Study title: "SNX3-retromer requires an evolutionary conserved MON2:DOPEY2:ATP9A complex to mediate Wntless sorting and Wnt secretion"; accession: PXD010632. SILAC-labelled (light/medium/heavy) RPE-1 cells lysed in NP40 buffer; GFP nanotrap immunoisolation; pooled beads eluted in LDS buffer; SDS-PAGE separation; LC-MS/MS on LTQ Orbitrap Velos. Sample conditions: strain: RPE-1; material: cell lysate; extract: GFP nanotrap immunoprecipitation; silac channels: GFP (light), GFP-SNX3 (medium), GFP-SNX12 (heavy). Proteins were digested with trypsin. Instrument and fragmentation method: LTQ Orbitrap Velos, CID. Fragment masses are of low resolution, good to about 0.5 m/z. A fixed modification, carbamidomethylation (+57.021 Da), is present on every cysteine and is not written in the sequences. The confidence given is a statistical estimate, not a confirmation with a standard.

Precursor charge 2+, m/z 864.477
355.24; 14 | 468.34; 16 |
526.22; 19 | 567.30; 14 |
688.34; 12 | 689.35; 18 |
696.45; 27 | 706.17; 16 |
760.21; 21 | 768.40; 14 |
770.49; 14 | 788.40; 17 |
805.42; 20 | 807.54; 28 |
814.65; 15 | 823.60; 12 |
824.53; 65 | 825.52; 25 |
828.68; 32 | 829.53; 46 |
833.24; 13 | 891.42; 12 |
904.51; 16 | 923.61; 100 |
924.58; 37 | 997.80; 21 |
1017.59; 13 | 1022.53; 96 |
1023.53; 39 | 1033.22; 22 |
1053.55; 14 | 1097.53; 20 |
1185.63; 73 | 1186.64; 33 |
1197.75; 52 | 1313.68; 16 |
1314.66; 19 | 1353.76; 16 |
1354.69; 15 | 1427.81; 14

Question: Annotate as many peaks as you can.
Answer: 355.24: y3 +SIK[Label:13C(6)15N(2)]; 468.34: y4 +L; 567.30: y5 +V; 696.45: y6 +E; 824.53: y7 +Q; 923.61: y8 +V; 1022.53: y9 +V; 1185.63: y10 +Y; 1313.68: y11 +Q; 1427.81: y12 +N; 805.42: b8; 904.51: b9 +V; 807.54: y7-17; 526.22: b6-17; 688.34: b7-18; 689.35: b7-17; 788.40: b8-17; 825.52: y7 13C; 924.58: y8 13C; 1023.53: y9 13C; 1186.64: y10 13C

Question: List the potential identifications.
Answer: SGGVNQYVVQEVLSIK[Label:13C(6)15N(2)]
Chance of being right: 0.99
Also possible: none in contention

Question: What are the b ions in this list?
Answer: b8 and b9.

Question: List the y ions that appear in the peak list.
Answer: y3, y4, y5, y6, y7, y8, y9, y10, y11 and y12.

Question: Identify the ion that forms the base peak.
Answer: The ion y8 gives the peak at m/z 923.61; it corresponds to the last 8 residues (VQEVLSIK), charge 1+.

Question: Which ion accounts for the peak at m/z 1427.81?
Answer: m/z 1427.81 = y12; the last 12 residues (NQYVVQEVLSIK), charge 1+.